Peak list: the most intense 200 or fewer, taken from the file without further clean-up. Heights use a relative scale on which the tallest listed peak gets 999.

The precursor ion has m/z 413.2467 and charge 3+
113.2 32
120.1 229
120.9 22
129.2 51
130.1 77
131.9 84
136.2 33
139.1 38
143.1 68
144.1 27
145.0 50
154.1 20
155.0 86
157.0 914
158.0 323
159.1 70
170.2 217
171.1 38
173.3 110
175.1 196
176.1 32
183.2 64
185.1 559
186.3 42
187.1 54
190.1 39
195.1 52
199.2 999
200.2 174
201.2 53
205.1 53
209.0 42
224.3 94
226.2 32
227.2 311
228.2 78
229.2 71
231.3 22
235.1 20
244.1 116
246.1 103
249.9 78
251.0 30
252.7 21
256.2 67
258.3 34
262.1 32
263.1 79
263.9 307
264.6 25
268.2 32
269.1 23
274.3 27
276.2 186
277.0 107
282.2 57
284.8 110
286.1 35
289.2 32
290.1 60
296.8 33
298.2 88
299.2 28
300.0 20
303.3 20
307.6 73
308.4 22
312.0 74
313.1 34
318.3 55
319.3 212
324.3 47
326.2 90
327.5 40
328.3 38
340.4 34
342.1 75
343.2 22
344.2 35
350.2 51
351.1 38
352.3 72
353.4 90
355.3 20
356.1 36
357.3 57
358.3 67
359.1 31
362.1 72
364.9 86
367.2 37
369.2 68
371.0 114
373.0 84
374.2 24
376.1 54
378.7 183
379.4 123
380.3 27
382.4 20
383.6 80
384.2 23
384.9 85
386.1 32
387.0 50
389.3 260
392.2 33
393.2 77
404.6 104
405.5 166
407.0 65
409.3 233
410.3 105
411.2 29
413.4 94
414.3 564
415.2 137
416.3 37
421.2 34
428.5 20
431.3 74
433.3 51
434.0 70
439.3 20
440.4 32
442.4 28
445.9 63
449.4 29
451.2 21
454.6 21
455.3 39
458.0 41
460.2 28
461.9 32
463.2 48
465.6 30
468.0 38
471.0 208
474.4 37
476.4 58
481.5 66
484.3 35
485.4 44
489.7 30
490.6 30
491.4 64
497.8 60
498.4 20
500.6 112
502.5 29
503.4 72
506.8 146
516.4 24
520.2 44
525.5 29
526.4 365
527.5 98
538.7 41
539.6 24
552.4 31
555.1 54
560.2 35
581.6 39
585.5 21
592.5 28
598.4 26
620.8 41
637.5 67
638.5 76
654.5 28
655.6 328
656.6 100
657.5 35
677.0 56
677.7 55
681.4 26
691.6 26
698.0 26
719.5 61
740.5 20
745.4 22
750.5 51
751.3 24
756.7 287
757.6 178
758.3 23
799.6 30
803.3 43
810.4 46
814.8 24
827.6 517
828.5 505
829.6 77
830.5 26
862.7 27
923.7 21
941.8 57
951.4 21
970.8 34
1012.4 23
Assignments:
175.1	y1 +R
276.2	y2 +T
389.3	y3 +L
526.4	y4 +H
263.9	y4^2
655.6	y5 +E
378.7	y6^2 +T
827.6	y7 +A
471.0	y8^2 +I
506.8	y9^2 +A
227.2	b2 +LL
298.2	b3 +A
319.3	y5-H2O^2
199.2	a2
527.5	y4 M+1
656.6	y5 M+1
Match: LLAIATEHLTR
Reliability: almost certain, 99%
Lower-ranked matches: none
Modifications: none
Chemical formula: C55H96N16O16
Calculated monoisotopic mass: 1236.7190 Da
Mass error: -0.6 ppm
Matched intensity: 26%
Cleavages seen: 9 of 10
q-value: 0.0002

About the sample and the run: Sample from Methylorubrum extorquens PA1. Sample details: strain: PA1; material: bacterial cells. Proteins were subjected to digestion with trypsin. Instrument = Orbitrap Fusion; fragmentation = HCD. Expect fragment mass errors of up to 0.5 m/z.